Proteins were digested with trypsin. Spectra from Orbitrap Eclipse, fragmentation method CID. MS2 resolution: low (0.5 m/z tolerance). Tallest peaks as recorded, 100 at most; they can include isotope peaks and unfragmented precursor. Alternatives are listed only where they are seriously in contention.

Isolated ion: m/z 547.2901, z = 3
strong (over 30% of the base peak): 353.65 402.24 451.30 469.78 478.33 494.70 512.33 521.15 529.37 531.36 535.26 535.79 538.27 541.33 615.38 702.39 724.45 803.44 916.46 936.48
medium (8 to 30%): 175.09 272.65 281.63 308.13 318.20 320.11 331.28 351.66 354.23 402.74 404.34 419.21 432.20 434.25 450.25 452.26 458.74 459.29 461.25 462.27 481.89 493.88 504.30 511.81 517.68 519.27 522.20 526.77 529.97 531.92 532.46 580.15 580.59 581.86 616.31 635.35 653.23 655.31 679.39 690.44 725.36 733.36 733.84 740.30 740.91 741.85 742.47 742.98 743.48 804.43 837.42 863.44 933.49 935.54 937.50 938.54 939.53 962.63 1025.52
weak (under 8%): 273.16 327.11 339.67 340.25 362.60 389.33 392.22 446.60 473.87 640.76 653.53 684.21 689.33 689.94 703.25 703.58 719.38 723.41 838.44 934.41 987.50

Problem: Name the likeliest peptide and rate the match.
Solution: [TMTpro]-SC[Carbamidomethyl]TALTSHFGVR
Estimated probability: 0.99
Competing matches: nothing close

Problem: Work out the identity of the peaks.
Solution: 175.09 (y1 +R); 331.28 (y3 +GV); 478.33 (y4 +F); 615.38 (y5 +H); 702.39 (y6 +S); 351.66 (y6^2); 803.44 (y7 +T); 402.24 (y7^2); 916.46 (y8 +L); 458.74 (y8^2); 987.50 (y9 +A); 494.70 (y9^2); 392.22 (b1 +[TMTpro]-S); 724.45 (b4 +C[Carbamidomethyl]TA); 837.42 (b5 +L); 938.54 (b6 +T); 469.78 (b6^2); 1025.52 (b7 +S); 581.86 (b8^2 +H); 655.31 (b9^2 +F); 733.36 (b11^2 +GV); 635.35 (b3-18); 541.33 (precursor-18^3); 616.31 (y5+i); 703.25 (y6+i); 725.36 (b4+i); 804.43 (y7+i); 838.44 (b5+i)

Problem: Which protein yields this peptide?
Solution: YwqJ-like deaminase (KY5_3321, A0A291Q9G6), residues 182 to 193.

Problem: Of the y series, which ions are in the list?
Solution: y1, y3, y4, y5, y6, y7, y8 and y9.

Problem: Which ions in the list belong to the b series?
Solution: b1, b4, b5, b6, b7, b8, b9 and b11.